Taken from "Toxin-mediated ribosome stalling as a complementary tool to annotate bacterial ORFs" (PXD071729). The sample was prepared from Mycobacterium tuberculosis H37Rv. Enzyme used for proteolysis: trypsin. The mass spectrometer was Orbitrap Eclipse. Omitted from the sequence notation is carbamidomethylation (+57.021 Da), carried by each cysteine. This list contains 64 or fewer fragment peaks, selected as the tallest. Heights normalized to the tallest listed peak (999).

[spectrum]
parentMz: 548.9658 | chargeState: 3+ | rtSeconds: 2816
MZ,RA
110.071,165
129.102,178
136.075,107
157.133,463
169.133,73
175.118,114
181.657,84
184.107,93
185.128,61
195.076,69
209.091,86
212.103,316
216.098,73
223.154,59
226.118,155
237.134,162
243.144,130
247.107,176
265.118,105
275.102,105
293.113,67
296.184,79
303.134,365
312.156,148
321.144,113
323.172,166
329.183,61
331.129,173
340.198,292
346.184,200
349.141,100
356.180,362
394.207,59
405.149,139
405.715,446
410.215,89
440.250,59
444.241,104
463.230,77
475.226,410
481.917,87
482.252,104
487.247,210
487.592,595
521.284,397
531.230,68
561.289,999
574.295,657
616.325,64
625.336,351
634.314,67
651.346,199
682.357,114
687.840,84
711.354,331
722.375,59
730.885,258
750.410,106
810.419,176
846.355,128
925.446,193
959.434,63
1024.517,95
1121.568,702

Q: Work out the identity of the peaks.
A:
| m/z | ion |
|---|---|
| 175.118 | y1 +R |
| 346.184 | y3 +GN |
| 475.226 | y4 +E |
| 574.295 | y5 +V |
| 711.354 | y6 +H |
| 356.180 | y6(2+) |
| 810.419 | y7 +V |
| 405.715 | y7(2+) |
| 925.446 | y8 +D |
| 463.230 | y8(2+) |
| 1024.517 | y9 +V |
| 1121.568 | y10 +P |
| 561.289 | y10(2+) |
| 625.336 | y11(2+) +K |
| 682.357 | y12(2+) +N |
| 730.885 | y13(2+) +P |
| 487.592 | y13(3+) |
| 185.128 | b2 +AL |
| 616.325 | y11-H2O(2+) |
| 722.375 | y13-NH3(2+) |
| 157.133 | a2 |
| 184.107 | PN-CO internal |
| 212.103 | PN internal |
| 237.134 | VH internal |
| 243.144 | NK internal |
| 312.156 | PVD internal |
| 340.198 | PNK internal |
| 440.250 | KPVD internal |
| 651.346 | PNKPVD internal |
| 110.071 | imm(H) |

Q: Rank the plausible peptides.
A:
1. ALPNKPVDVHVEGNR (prob. 0.99)